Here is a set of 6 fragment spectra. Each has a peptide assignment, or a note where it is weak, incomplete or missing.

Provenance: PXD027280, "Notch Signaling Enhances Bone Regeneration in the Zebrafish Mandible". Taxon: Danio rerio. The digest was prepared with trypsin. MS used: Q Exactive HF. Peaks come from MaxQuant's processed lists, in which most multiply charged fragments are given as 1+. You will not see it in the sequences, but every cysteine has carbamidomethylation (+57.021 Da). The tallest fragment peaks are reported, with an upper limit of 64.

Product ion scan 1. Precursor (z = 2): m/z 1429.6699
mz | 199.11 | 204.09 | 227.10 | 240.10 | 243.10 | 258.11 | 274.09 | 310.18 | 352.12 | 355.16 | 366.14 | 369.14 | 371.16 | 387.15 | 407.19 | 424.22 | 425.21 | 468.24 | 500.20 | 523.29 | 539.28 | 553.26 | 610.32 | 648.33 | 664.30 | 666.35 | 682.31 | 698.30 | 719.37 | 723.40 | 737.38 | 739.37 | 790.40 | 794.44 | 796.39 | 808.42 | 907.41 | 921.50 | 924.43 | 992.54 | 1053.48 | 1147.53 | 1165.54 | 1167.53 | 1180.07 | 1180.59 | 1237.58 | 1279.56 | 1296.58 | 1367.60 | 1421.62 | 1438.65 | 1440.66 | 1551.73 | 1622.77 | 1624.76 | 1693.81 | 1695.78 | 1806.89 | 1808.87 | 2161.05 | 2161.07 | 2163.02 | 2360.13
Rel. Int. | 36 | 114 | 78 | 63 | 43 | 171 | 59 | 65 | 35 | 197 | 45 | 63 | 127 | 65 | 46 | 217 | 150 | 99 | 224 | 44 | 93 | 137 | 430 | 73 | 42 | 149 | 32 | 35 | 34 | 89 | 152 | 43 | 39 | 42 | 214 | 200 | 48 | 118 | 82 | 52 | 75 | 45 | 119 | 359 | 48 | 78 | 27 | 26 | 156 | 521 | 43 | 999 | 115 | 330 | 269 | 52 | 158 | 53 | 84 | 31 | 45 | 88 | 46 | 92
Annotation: 310.18 = y2+, 424.22 = y3+, 523.29 = y4+, 610.32 = y5+, 739.37 = y6+, 796.39 = y7+, 1053.48 = y9+, 1167.53 = y10+, 1296.58 = y11+, 1367.60 = y12+, 1438.65 = y13+, 1551.73 = y14+, 1622.77 = y15+, 1693.81 = y16+, 1806.89 = y17+, 2161.05 = y20+, 1180.07 = y22++, 243.10 = b2+, 371.16 = b3+, 500.20 = b4+, 698.30 = b6+, 1165.54 = b10+, 407.19 = y3-NH3+, 907.41 = y8-NH3+, 1279.56 = y11-NH3+, 1421.62 = y13-NH3+, 1147.53 = b10-H2O+, 199.11 = internal PT, 227.10 = internal EP, 240.10 = internal EQ-H2O, 258.11 = internal EQ, 355.16 = internal QEP, 369.14 = internal EQE-H2O, 387.15 = internal EQE, 425.21 = internal EPTP, 468.24 = internal PEQL, 539.28 = internal PEQLA, 553.26 = internal PTPEQ, 666.35 = internal PTPEQL
Candidate peptides:
* (ac)-AEQEPTPEQLAAIAAENEQGESVNYK: 99%

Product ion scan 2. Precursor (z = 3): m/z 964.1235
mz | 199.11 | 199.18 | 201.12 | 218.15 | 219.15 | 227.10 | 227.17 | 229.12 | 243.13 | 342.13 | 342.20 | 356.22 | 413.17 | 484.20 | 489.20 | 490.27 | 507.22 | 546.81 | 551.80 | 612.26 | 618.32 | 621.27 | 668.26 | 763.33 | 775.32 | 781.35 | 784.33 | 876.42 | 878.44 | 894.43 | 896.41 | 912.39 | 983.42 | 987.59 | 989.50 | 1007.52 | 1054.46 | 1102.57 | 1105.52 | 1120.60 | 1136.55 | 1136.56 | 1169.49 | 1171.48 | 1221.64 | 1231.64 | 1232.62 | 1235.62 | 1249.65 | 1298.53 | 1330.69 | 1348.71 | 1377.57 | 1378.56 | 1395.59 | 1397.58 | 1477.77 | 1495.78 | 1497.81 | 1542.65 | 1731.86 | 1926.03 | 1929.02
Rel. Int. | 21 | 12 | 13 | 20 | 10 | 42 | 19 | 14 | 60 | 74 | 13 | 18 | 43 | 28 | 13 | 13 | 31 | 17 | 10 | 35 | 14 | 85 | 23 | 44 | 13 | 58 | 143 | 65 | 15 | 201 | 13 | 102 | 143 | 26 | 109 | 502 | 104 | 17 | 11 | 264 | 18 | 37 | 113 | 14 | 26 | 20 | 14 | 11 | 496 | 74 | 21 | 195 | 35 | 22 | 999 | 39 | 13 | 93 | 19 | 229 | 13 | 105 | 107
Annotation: 218.15 = y2+, 507.22 = y4+, 621.27 = y5+, 784.33 = y6+, 912.39 = y7+, 983.42 = y8+, 1054.46 = y9+, 1169.49 = y10+, 1298.53 = y11+, 1395.59 = y12+, 1542.65 = y13+, 668.26 = b6+, 781.35 = b7+, 894.43 = b8+, 1007.52 = b9+, 1120.60 = b10+, 1249.65 = b11+, 1348.71 = b12+, 1495.78 = b13+, 201.12 = y2-NH3+, 1377.57 = y12-H2O+, 1378.56 = y12-NH3+, 763.33 = b7-H2O+, 876.42 = b8-H2O+, 989.50 = b9-H2O+, 551.80 = b10-H2O++, 1231.64 = b11-H2O+, 1232.62 = b11-NH3+, 1330.69 = b12-H2O+, 1477.77 = b13-H2O+, 1221.64 = a11+, 199.11 = internal PE-CO, 199.18 = internal LL-CO, 227.10 = internal PE, 227.17 = internal LL, 229.12 = internal EV, 243.13 = internal IE, 342.13 = internal PED, 342.20 = internal IEV, 356.22 = internal LIE, 413.17 = internal PEDA, 484.20 = internal PEDAA, 489.20 = internal FPED, 612.26 = internal PEDAAQ
Candidate peptides:
* EGNEHTLLLIEVFPEDAAQYNCEAK: 99%

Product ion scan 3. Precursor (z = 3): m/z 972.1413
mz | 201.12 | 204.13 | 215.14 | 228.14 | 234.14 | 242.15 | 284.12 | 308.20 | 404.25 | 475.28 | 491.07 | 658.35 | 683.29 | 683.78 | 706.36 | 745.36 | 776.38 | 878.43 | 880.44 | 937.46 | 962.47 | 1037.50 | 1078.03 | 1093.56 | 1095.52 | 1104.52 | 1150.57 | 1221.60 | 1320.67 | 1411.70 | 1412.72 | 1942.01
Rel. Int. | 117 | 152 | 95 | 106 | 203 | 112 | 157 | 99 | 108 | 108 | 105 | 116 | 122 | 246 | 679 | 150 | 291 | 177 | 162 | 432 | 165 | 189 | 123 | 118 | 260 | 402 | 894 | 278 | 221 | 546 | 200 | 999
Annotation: 204.13 = y2+, 658.35 = y6+, 878.43 = y8+, 1411.70 = y13+, 706.36 = y13++, 745.36 = b7+, 1104.52 = b10+, 284.12 = internal PEG, 308.20 = internal PPI
Candidate peptides:
* TGETLGWPDFNWVPPIPEGYPEDIGK: 60%
* something else: 40%

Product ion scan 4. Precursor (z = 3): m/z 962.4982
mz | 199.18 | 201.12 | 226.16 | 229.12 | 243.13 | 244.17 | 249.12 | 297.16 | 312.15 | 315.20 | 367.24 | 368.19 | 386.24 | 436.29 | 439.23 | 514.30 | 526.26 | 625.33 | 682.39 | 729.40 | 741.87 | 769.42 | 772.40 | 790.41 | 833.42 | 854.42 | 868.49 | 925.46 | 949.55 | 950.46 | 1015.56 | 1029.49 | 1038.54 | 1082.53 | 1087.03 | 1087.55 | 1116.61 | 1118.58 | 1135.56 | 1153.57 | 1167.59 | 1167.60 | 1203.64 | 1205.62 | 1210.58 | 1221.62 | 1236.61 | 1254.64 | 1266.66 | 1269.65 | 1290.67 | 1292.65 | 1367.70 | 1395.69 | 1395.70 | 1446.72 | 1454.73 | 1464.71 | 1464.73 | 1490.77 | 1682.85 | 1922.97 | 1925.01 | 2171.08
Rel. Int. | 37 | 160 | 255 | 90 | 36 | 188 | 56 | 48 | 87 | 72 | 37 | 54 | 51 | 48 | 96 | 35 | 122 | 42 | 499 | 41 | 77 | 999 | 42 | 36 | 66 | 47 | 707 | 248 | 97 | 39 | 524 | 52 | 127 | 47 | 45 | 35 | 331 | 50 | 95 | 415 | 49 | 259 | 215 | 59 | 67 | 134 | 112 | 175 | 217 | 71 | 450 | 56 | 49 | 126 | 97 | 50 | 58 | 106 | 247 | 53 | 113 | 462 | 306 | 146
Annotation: 244.17 = y2+, 315.20 = y3+, 386.24 = y4+, 514.30 = y5+, 682.39 = y7+, 769.42 = y8+, 868.49 = y9+, 1015.56 = y10+, 1116.61 = y11+, 1203.64 = y12+, 1290.67 = y13+, 229.12 = b2+, 1082.53 = b10+, 1153.57 = b11+, 1266.66 = b12+, 1395.70 = b13+, 741.87 = b14++, 1682.85 = b16+, 226.16 = y2-H2O+, 1135.56 = b11-H2O+, 625.33 = b12-NH3++, 1464.73 = b14-H2O+, 833.42 = b16-NH3++, 201.12 = a2+, 1367.70 = a13+, 243.13 = internal LE, 249.12 = internal TF, 297.16 = internal PAQ, 368.19 = internal PAQA, 436.29 = internal PKPI, 439.23 = internal PAQAA
Candidate peptides:
* EVPKPISTDDALESLSSTFVSPAQAAPK: 99%

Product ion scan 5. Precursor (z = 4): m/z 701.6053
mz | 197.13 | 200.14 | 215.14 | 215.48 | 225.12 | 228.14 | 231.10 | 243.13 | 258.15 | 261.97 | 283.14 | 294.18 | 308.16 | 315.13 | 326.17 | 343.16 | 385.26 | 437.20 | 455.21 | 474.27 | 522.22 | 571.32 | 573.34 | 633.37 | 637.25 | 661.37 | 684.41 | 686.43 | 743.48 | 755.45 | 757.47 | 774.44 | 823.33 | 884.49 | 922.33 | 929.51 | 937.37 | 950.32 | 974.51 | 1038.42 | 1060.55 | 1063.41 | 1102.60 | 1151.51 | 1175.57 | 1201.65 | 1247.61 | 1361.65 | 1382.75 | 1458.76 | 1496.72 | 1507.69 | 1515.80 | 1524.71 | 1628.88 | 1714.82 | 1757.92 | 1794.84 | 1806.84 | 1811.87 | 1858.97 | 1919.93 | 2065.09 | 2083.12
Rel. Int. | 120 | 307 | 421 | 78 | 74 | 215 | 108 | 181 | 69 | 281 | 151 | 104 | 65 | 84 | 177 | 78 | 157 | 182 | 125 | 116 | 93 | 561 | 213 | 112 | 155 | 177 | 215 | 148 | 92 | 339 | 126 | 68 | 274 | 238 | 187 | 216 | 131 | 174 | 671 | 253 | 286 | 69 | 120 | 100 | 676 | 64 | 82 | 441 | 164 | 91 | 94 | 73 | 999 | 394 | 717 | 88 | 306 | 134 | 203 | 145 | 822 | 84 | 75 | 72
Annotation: 385.26 = y3+, 571.32 = y5+, 684.41 = y6+, 755.45 = y7+, 884.49 = y8+, 1247.61 = b11+, 1361.65 = b12+, 1524.71 = b13+, 1806.84 = b16+, 1919.93 = b17+, 1507.69 = b13-NH3+, 1496.72 = a13+, 283.14 = internal PAN
Candidate peptides:
* SENTHHVSLIENYPANLEALGEPIR: 90%

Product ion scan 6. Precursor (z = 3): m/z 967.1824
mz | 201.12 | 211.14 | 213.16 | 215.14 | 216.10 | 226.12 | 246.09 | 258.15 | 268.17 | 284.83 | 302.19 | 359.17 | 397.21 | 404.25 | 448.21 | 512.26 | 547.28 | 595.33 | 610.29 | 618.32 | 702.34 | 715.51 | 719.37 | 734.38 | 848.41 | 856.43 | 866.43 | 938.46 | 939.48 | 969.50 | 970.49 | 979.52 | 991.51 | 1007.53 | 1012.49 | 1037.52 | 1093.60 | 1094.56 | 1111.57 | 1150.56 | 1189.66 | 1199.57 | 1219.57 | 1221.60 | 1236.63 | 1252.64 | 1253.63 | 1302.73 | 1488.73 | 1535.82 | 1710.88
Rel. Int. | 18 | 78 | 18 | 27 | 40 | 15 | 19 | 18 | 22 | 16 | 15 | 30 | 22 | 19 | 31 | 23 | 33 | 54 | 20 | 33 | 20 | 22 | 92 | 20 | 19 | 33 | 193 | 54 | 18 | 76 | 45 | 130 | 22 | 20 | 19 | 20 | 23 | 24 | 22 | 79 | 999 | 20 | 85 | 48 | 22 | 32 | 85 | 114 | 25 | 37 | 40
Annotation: 448.21 = y4+, 547.28 = y5+, 618.32 = y6+, 719.37 = y7+, 866.43 = y8+, 979.52 = y9+, 1189.66 = y11+, 595.33 = y11++, 1302.73 = y12+, 201.12 = b2+, 969.50 = b9+, 1710.88 = b16+, 216.10 = y4-NH3++, 702.34 = y7-NH3+, 848.41 = y8-H2O+, 211.14 = internal LP, 258.15 = internal EK, 268.17 = internal PGL
Candidate peptides:
* ISEKPPPGYPGLETMLPLLFTAVSEGR: 90%